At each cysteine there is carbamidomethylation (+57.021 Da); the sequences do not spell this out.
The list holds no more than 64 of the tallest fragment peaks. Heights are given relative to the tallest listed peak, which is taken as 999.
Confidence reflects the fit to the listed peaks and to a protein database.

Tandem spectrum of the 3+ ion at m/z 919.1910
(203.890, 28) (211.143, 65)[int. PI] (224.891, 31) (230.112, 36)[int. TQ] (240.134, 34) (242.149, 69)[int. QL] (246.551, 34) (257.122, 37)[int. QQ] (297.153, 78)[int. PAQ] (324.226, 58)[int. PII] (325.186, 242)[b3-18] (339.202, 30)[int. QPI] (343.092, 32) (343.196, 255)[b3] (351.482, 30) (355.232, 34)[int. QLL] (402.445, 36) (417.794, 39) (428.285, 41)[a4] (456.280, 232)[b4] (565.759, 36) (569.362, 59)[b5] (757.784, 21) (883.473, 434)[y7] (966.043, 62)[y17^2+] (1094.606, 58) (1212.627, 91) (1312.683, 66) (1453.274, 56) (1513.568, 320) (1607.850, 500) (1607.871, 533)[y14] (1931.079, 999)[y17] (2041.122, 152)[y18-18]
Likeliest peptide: ITQLLQQPIIPAQVSNKPLNQQQR
ID confidence: 0.90
Could also be: none
PTMs: none
Elemental formula: C121H207N37O36
Error: +0.3 ppm
Explained intensity: 71%
Protein match: PiggyBac transposable element-derived protein domain-containing protein (GSPATT00018551001, A0DMT0)
Residues: 321-344
Taxon: Paramecium tetraurelia
Order not shown by the fragments: I1-Q3, P8-I10, P11-K17, P18-R24

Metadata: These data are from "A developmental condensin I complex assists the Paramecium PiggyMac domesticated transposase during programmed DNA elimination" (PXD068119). Organism of origin: Paramecium tetraurelia. Enzyme: trypsin. Acquisition instrument: timsTOF Pro 2.